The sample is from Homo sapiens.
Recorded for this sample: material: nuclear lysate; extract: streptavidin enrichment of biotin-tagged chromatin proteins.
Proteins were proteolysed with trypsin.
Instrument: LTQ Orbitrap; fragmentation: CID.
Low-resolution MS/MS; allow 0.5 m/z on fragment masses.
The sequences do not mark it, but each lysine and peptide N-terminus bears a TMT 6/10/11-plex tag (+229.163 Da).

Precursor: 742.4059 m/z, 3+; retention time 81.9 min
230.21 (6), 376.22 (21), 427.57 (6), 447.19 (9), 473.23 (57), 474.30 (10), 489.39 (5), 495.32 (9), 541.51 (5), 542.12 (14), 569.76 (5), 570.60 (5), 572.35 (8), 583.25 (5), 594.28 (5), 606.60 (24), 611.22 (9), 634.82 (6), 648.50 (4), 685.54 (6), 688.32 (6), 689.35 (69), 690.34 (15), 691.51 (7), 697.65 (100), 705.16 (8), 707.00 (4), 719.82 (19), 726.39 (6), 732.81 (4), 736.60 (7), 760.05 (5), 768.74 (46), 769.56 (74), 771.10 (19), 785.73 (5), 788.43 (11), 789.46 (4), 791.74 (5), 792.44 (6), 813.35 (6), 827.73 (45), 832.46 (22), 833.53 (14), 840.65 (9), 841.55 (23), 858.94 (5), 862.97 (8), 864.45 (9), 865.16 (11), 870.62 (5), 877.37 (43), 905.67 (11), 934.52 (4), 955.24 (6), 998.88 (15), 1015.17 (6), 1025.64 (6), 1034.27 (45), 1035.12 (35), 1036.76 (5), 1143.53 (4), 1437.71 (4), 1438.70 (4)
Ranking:
* SVASDVPEELDFLVPK with a sodium ion in place of a proton (+21.982 Da) (unlocalised), 90%
Protein match: Zinc finger protein 638 (ZNF638, Q14966) | Protein's organism: Homo sapiens | Neutral mass: 2224.196 Da
Identified fragments: {"376.22": "y1", "473.23": "y2", "474.30": "y2 isotope", "542.12": "y7^2+", "572.35": "y3", "606.60": "y8^2+", "685.54": "y4", "688.32": "b11-18^2+", "689.35": "b5", "690.34": "b5 isotope", "697.65": "b11^2+", "719.82": "y10^2+", "760.05": "y11-18^2+", "768.74": "y11^2+", "771.10": "b12^2+", "788.43": "b6", "789.46": "b6 isotope", "827.73": "b13^2+", "832.46": "y5", "833.53": "y5 isotope", "877.37": "b14^2+", "905.67": "y14^2+", "955.24": "y15^2+", "1143.53": "b9", "1437.71": "y10", "1438.70": "y10 isotope"}